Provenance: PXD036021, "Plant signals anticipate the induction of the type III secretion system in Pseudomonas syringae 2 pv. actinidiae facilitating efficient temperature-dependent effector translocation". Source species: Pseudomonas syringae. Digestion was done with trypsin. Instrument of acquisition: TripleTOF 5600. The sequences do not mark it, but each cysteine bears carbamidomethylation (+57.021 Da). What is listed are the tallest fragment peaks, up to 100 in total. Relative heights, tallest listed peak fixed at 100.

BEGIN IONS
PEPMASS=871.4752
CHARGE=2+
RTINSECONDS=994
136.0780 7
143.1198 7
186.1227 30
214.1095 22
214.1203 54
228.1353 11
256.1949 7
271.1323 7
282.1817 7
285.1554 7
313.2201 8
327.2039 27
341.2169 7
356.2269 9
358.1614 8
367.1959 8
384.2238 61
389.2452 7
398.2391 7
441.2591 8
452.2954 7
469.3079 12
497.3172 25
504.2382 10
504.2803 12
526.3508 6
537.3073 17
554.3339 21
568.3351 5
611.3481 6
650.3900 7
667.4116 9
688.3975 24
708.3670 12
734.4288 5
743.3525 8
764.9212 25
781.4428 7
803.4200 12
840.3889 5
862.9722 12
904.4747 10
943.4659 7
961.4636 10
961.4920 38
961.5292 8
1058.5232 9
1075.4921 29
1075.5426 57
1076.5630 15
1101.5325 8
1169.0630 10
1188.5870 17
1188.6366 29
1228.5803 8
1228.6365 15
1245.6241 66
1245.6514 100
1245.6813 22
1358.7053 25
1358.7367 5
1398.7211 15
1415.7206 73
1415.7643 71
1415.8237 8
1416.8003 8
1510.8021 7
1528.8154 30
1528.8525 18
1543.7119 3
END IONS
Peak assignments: y(3) +ELK at 389.2452, y(6) +AID at 688.3975, y(7) +D at 803.4200, y(8) +T at 904.4747, y(9) +G at 961.4920, y(10) +N at 1075.5426, y(11) +I at 1188.5870, y(12) +G at 1245.6241, y(13) +I at 1358.7053, y(14) +G at 1415.7206, y(14)(2+) at 708.3670, y(15) +I at 1528.8154, y(15)(2+) at 764.9212, b(2) +NV at 214.1203, b(3) +I at 327.2039, b(4) +G at 384.2238, b(5) +I at 497.3172, b(6) +G at 554.3339, b(7) +I at 667.4116, b(8) +N at 781.4428, y(9)-H2O at 943.4659, y(10)-NH3 at 1058.5232, y(12)-NH3 at 1228.6365, y(14)-NH3 at 1398.7211, y(15)-H2O at 1510.8021, b(4)-NH3 at 367.1959, b(6)-NH3 at 537.3073, b(7)-NH3 at 650.3900, a(2) at 186.1227, precursor-NH3(2+) at 862.9722, int IN at 228.1353, int GIN at 285.1554, int IDE at 358.1614, int IGIN at 398.2391
Suggested sequence: NVIGIGINGTDAIDELK, probability 0.80; NVLGIGINGTDAIDELK, probability 0.20
Mass alone cannot separate the I and L versions.